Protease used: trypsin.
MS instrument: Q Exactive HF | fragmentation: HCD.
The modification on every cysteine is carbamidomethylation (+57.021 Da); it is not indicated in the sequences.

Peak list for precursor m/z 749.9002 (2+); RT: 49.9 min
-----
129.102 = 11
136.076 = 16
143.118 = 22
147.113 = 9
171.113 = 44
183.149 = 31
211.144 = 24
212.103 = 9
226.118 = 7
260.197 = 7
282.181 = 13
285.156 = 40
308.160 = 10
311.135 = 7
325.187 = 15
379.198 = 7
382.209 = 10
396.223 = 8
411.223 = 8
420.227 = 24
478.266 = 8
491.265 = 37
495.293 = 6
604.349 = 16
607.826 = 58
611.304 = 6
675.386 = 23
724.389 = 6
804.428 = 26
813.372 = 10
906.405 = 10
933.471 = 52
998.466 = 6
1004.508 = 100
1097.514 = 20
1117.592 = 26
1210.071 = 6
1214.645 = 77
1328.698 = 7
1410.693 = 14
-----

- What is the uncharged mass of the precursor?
  Result 1497.786 Da; calc: (m/z − 1.00728) × 2.

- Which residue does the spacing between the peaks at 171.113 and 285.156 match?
  Measured gap 114.043 versus residue mass 114.043: a match to asparagine (N).

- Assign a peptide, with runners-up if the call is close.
    VANPLAEEAIACLK	0.99

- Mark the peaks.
  y(9)+: 1004.508
y(11)+: 1214.645
y(11)++: 607.826
y(8)+: 933.471
b(2)+: 171.113
b(3)+: 285.156
y(4)+: 491.265
internal PL-CO: 183.149
y(10)+: 1117.592
y(7)+: 804.428
internal PL: 211.144
y(3)+: 420.227
y(6)+: 675.386
a(2)+: 143.118
y(5)+: 604.349
internal NPL: 325.187
internal PLA: 282.181
y(1)-H2O+: 129.102
b(4)+: 382.209
y(1)+: 147.113
internal NP: 212.103
internal ANPL: 396.223
b(5)-NH3+: 478.266
internal PLAE: 411.223
y(12)+: 1328.698
y(2)+: 260.197
b(5)+: 495.293
internal PLAEEA: 611.304

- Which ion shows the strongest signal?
  The signal at m/z 1004.508 is annotated y(9)+: the last 9 residues (AEEAIACLK), charge 1+.

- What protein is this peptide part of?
  Sll1308 protein (sll1308, P73591), residues 93 to 106.

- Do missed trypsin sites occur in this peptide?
  No, none.